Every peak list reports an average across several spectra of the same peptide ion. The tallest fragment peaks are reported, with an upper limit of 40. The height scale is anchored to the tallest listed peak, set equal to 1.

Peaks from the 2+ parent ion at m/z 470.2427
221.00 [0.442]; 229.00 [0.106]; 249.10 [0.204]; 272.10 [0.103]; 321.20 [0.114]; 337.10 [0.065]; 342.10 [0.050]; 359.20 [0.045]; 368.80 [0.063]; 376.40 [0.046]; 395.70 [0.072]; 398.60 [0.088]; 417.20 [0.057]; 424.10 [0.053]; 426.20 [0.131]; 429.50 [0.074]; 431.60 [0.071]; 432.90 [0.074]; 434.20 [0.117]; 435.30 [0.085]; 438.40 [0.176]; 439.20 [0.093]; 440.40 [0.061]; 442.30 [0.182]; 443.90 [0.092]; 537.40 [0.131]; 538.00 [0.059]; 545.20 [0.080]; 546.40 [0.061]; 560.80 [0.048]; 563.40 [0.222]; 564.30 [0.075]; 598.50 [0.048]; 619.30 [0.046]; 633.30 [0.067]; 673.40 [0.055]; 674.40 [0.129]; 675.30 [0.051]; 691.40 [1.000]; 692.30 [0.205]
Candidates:
1. TFQELSSK - almost certain, 99%
Calculated monoisotopic mass: 938.4709 Da
Share of listed intensity explained: 56%
Cleavages seen: 4 of 7
Source protein: Pre-mRNA-processing factor 19 (prp19, O14011)
Stretches of unproven order: T1-F2, S6-K8
Identified fragments: 691.40 is y6; 221.00 is a2; 563.40 is y5; 692.30 is y6 M+1; 249.10 is b2; 674.40 is y6-NH3; 434.20 is y4; 321.20 is y3; 564.30 is y5 M+1; 417.20 is y4-NH3; 673.40 is y6-H2O; 675.30 is y6-NH3 M+1; 619.30 is b5; 359.20 is b3-H2O

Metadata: The material is from Schizosaccharomyces pombe. Dissociation method: CID. Fragment masses are of low resolution, good to about 0.5 m/z.